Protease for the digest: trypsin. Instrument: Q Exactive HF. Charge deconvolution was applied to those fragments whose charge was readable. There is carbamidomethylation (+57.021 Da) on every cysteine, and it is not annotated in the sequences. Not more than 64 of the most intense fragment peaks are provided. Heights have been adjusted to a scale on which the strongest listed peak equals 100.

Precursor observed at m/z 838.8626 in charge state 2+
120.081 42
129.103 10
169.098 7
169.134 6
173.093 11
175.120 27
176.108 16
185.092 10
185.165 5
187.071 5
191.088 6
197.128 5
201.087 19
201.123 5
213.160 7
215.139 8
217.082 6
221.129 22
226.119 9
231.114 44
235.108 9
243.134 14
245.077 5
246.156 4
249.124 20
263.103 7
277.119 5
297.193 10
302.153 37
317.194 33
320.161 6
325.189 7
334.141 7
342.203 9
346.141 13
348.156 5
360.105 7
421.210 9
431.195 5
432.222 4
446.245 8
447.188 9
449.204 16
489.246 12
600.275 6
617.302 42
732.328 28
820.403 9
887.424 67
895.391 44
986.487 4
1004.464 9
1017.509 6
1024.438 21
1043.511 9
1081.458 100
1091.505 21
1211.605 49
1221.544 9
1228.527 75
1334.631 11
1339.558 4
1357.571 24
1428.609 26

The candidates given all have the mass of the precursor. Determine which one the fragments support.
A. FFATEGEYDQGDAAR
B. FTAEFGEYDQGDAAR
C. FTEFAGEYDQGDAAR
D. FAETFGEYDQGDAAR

Option: B; peptide: FTAEFGEYDQGDAAR. Per candidate, the matched b and y ions number 10 for A, 16 for B, 12 for C and 13 for D.

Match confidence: 99%
Fragment matches:
| m/z | ion |
|---|---|
| 120.081 | imm. F |
| 173.093 | TA internal |
| 175.120 | y1 |
| 187.071 | GE internal |
| 201.087 | AE internal |
| 221.129 | a2 |
| 231.114 | b2-18 |
| 246.156 | y2 |
| 249.124 | b2 |
| 277.119 | EF internal |
| 302.153 | b3-18 |
| 317.194 | y3 |
| 320.161 | b3 |
| 334.141 | EFG internal |
| 348.156 | AEF internal |
| 421.210 | a4 |
| 431.195 | b4-18 |
| 432.222 | y4 |
| 449.204 | b4 |
| 489.246 | y5 |
| 600.275 | y6-17 |
| 617.302 | y6 |
| 732.328 | y7 |
| 895.391 | y8 |
| 1024.438 | y9 |
| 1081.458 | y10 |
| 1228.527 | y11 |
| 1339.558 | y12-18 |
| 1357.571 | y12 |
| 1428.609 | y13 |